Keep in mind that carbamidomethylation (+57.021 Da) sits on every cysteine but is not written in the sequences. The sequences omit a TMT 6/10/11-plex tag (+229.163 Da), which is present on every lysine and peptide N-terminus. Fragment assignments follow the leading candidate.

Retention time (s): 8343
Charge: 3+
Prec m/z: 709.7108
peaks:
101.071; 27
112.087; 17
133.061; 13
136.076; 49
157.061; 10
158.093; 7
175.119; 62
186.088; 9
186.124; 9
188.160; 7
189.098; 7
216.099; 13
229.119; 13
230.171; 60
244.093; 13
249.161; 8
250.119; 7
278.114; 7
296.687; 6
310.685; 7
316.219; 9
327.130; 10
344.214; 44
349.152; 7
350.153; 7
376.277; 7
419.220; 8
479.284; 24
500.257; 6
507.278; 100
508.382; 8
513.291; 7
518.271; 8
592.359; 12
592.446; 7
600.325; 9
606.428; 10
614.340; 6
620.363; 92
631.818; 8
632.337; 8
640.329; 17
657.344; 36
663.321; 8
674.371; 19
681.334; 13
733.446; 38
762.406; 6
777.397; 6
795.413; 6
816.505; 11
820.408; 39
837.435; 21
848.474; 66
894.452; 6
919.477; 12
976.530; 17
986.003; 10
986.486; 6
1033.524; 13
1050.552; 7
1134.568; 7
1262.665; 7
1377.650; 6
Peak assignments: imm. Q (101.071) | imm. R-NH3 (112.087) | imm. Y (136.076) | y1-NH3 (158.093) | y1 (175.119) | TN internal (216.099) | LD internal (229.119) | tag ion (230.171) | DQ internal (244.093) | a1 (316.219) | b1 (344.214) | y7++ (419.220) | a2 (479.284) | b2 (507.278) | y4-NH3 (513.291) | y5-NH3 (600.325) | b3 (620.363) | y11-NH3++ (631.818) | y11++ (640.329) | y6-NH3 (657.344) | y6 (674.371) | b4 (733.446) | y7-NH3 (820.408) | y7 (837.435) | b5 (848.474) | y8-NH3 (919.477) | b6 (976.530) | y9-NH3 (1033.524) | y9 (1050.552) | y10-NH3 (1134.568) | y12-NH3 (1377.650)
Best hit: NYILDQTNVYGSAQRR
Certainty: very high
Mass error: +1.6 ppm | Cleavages seen: 10 of 15 | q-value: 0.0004 | Protein match: Heterogeneous nuclear ribonucleoprotein U-like protein 1 (Hnrnpul1, Q8VDM6) | Location: 502-517 | Order not fixed by the main ion series: N8-V9, G11-R15

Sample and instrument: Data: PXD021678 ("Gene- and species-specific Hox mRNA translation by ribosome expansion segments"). Origin (species): Mus musculus. Sample details: strain: C3H/10T1/2; material: cell lysate; extract: 4xS1m aptamer RNA pulldown, RNase A eluate. The protease used was trypsin. Which instrument and fragmentation? LTQ Orbitrap Elite and HCD.